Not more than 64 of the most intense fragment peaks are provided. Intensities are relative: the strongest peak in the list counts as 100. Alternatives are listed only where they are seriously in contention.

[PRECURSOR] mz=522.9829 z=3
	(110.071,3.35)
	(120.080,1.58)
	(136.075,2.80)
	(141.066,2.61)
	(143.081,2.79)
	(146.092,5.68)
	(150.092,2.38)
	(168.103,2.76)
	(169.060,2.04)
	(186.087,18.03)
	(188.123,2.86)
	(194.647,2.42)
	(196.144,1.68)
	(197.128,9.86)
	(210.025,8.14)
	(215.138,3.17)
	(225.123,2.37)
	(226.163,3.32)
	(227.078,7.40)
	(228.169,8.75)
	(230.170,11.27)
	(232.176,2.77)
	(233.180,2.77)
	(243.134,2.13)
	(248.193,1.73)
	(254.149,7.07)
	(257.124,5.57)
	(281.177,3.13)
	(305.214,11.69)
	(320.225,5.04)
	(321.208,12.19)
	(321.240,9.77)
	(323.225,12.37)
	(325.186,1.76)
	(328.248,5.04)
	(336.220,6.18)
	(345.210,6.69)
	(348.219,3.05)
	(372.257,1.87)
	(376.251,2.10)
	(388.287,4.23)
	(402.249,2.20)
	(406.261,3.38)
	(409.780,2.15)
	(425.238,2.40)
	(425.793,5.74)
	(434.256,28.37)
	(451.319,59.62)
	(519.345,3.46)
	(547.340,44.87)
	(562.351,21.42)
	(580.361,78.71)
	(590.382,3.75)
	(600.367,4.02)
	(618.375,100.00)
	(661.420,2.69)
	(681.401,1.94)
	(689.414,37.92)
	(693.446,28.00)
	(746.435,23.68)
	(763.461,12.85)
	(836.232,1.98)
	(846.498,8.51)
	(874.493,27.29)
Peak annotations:
451.319 → y1+ +K(tmtpro)
226.163 → y1++
580.361 → y2+ +E
693.446 → y3+ +I
434.256 → b1+ +(tmtpro)-E
547.340 → b2+ +L
618.375 → b3+ +A
689.414 → b4+ +A
746.435 → b5+ +G
874.493 → b6+ +Q
562.351 → y2-H2O+
402.249 → y4-H2O++
600.367 → b3-H2O+
406.261 → a1+
519.345 → a2+
590.382 → a3+
661.420 → a4+
846.498 → a6+
143.081 → internal-AA
186.087 → internal-GQ
215.138 → internal-IE-CO
225.123 → internal-IE-H2O
243.134 → internal-IE
257.124 → internal-AGQ
305.214 → cleaved tag
Matches: {"(tmtpro)-ELAAGQIEK(tmtpro)": 0.99}
Mass error: -0.3 ppm | Matched intensity: 73% | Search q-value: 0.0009 | From protein: RB binding protein 6, ubiquitin ligase (Rbbp6, A0ABK0LEQ4) | Order not shown by the fragments: none

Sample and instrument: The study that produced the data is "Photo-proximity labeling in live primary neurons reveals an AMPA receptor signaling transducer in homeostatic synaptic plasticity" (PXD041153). In terms of species, the sample is from Rattus norvegicus. Photo-proximity labeling with antibody-conjugated flavin photocatalysts was used in live primary rat neurons to biotinylate and recover proteins near the GluA1 subunit of AMPA receptors. Enriched proteins were quantified by TMT multiplexed proteomics to find interactors, leading to a calcium sensor involved in homeostatic plasticity. Sample details: material: primary neurons. The digest was prepared with trypsin. Measurements were performed with Orbitrap Exploris 480 as the instrument. Fragment peaks have been charge-reduced to 1+ wherever their charge could be determined.